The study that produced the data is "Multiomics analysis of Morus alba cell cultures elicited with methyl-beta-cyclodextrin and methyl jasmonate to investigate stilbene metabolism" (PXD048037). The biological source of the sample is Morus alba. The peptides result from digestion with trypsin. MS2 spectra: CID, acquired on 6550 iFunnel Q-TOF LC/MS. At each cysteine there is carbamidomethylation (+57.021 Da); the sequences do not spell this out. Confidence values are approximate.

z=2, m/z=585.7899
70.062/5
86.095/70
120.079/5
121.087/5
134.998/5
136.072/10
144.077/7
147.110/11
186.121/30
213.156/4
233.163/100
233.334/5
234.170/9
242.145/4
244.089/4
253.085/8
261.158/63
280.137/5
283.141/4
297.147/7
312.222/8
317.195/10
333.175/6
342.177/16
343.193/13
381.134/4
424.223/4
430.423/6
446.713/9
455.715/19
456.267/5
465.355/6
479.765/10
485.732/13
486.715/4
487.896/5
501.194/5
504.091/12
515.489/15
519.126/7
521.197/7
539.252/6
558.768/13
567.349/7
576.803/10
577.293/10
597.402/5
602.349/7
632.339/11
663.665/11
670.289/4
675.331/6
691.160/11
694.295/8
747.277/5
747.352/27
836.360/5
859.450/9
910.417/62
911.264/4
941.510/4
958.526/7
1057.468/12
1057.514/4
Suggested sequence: no reliable match
Precursor neutral mass: 1169.565 Da